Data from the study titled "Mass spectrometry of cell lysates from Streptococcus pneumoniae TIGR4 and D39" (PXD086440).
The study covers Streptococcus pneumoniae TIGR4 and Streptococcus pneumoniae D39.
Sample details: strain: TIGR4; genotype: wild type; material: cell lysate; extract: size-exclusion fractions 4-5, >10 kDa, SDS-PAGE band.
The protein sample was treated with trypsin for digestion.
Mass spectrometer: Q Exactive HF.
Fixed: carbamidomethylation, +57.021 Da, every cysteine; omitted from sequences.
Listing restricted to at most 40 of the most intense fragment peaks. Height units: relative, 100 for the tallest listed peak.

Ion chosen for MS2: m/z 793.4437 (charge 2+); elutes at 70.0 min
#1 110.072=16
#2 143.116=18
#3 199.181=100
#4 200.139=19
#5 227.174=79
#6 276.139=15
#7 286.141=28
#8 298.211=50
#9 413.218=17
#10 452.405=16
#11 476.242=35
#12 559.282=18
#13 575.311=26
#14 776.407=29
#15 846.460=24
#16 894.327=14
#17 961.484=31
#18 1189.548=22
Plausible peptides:
#1 LIAVDIDGTLVNSQK - 90%
Modifications: none | Theoretical neutral mass: 1584.8723 Da | Mass error: +0.4 ppm | Bond coverage: 6 of 14 | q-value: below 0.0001 | Source protein: Cof family protein (SPD_1146, A0A0H2ZR06) | Taxon: Streptococcus pneumoniae | Observed mass: 1584.873 Da | Residues whose order the peaks leave open: V4-I6, G8-L10, N12-K15
Annotated peaks:
199.181 → a2
227.174 → b2
298.211 → b3
476.242 → y4
575.311 → y5
846.460 → y8
961.484 → y9